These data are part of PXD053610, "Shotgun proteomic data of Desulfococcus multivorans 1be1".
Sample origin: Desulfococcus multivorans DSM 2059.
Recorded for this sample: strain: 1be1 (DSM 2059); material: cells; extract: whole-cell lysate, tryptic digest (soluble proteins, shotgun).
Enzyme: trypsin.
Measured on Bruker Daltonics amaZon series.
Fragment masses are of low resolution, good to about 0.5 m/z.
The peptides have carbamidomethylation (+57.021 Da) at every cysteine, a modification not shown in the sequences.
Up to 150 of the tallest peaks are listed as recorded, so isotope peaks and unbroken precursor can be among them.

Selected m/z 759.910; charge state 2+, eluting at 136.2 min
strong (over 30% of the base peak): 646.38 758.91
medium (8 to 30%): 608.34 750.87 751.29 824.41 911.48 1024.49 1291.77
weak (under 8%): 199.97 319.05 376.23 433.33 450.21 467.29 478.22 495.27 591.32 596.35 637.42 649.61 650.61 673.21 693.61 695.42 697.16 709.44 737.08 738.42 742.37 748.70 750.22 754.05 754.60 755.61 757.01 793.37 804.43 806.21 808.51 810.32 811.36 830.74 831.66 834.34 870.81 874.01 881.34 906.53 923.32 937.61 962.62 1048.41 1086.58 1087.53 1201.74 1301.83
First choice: NLPGLISDIYGGTAK, very high
Intensity explained: 61%
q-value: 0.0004
Protein: Peptidase M24 (dsmv_3739, S7VKC7)
Stretches of unproven order: N1-L2, P3-L5, G12-K15
Fragment ions: {"646.38": "y13 2+", "911.48": "y9", "750.87": "precursor-H2O 2+", "1291.77": "y13", "824.41": "y8", "608.34": "b6", "1024.49": "y10", "596.35": "y6", "495.27": "b5", "695.42": "b7", "591.32": "b6-NH3", "810.32": "b8", "433.33": "y5", "709.44": "y7", "1086.58": "b10", "376.23": "y4", "1087.53": "b10 iso1"}